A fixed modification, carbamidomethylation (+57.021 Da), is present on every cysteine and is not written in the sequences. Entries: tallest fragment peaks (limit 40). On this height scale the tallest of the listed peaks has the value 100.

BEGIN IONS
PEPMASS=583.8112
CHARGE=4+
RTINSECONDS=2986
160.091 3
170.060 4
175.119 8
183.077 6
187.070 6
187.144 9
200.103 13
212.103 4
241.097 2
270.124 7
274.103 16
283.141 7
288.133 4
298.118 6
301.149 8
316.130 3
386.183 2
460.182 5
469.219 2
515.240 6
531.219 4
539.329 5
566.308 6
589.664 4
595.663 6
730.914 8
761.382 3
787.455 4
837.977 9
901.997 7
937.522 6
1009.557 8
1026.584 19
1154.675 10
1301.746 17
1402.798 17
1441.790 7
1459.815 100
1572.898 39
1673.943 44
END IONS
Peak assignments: y1 +R 175.119; y5 539.329; y9 1026.584; y10 +K 1154.675; y11 +F 1301.746; y12 +T 1402.798; y13 +G 1459.815; y14 +I 1572.898; y15 +T 1673.943; b3 +SGE 274.103; b4 +W 460.182; b5 +A 531.219; y9-NH3 1009.557; int GE 187.070; int AQ 200.103; int AQT-H2O 283.141; int EW-CO 288.133; int EW-H2O 298.118; int AQT 301.149; int EW 316.130; int WAQ 386.183
Peptide: SGEWAQTIGTFKPAYRPVPAR
Estimated probability: 0.99
Precursor mass error: +1.4 ppm
Explained intensity: 77%
Cleavages seen: 12 of 20
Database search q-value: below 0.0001
Measured neutral mass: 2331.216 Da

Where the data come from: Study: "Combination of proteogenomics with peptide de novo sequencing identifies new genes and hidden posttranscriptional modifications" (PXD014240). Sample source (organism): Sordaria macrospora. Conditions of this sample: strain: R19027 (wild type); genotype: wild type; genome: PRJNA391581; material: mycelium; time: 7 days; medium: BMM liquid medium; method: trypsin digestion, pH 8. Digestion protease: trypsin.